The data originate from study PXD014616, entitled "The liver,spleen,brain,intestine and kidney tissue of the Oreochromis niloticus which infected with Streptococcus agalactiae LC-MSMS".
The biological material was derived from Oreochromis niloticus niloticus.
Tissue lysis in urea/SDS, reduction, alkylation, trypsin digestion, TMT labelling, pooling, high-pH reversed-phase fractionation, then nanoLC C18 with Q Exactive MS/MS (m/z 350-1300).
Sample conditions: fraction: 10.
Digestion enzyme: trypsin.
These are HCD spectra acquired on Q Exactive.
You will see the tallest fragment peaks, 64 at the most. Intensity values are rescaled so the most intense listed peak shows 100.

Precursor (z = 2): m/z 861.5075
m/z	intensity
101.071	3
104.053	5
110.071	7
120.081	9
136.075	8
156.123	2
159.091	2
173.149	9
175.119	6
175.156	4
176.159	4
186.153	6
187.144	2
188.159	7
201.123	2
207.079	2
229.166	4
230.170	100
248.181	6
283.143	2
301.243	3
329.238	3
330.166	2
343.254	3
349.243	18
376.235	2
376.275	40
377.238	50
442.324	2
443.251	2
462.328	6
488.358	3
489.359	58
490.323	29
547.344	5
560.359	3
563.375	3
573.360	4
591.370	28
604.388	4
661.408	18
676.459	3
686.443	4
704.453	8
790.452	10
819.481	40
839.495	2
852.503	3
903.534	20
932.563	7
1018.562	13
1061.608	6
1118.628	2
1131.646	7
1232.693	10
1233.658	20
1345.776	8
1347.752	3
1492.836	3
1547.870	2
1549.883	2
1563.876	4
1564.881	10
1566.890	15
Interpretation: (tmt)-FLTIDIEGDIK(tmt)
Confidence: 99%
Other possibilities: none close
Elemental formula: C74[13C]8H134N14[15N]2O23
Theoretical neutral mass: 1721.0017 Da
Error: -0.7 ppm
Share of listed intensity explained: 78%
Backbone bonds with an ion: 10 of 10
From protein: Glutathione peroxidase (gpx1b, A0A669D6M3)
Position in protein: 125-135
Species: Oreochromis niloticus
Neutral mass: 1721.000 Da
Residues the ladder does not order: none
Peaks accounted for: 230.170 is tag ion | 489.359 is y2+ | 377.238 is b1+ | 376.275 is y1+ | 819.481 is b5+ | 490.323 is b2+ | 591.370 is b3+ | 1233.658 is b9+ | 903.534 is y6+ | 661.408 is y4+ | 349.243 is a1+ | 1018.562 is y7+ | 1232.693 is y9+ | 790.452 is y5+ | 120.081 is imm(F) | 704.453 is b4+ | 1345.776 is y10+ | 932.563 is b6+ | 1131.646 is y8+ | 1061.608 is b7+ | 462.328 is a2+ | 573.360 is b3-H2O+ | 604.388 is y3+ | 686.443 is b4-H2O+ | 852.503 is precursor-H2O++ | 563.375 is a3+ | 676.459 is a4+ | 1118.628 is b8+ | 443.251 is internal-LTID | 330.166 is internal-TID